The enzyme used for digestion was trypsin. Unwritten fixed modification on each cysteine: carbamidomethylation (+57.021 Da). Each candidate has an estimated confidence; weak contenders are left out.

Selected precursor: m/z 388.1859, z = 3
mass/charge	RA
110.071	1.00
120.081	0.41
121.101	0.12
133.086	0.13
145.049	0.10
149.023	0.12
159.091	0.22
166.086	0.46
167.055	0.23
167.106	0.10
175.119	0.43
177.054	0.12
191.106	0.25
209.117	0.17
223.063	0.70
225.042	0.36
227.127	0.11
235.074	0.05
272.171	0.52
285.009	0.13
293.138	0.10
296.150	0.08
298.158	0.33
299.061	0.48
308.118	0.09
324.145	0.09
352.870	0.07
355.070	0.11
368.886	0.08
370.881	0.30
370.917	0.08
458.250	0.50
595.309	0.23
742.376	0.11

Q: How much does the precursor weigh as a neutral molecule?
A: It is 1161.536 Da, since (m/z − 1.00728) × 3 gives that value.

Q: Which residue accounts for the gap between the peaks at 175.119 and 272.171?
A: The difference is 97.052, which corresponds to proline (P), residue mass 97.053.

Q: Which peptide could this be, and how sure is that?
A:
1) VM[+15.9949]SSFHWPR	99%

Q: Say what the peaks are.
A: 110.071 = immonium H, 120.081 = immonium F, 159.091 = immonium W, 175.119 = y1, 235.074 = int. M[+15.9949]S, 272.171 = y2, 296.150 = int. HW-CO, 298.158 = y4(2+), 324.145 = int. HW, 458.250 = y3, 595.309 = y4, 742.376 = y5

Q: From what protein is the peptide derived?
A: Alpha-amylase (Amy1, A0A8I5ZY75), residues 376 to 384 (not unique: other genes encoding it, 1).

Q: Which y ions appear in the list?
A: y1, y2, y3, y4 and y5.

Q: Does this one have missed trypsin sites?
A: No site was missed.

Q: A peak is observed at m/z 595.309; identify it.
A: m/z 595.309 is assigned as y4, that is, the last 4 residues (HWPR), charge 1+.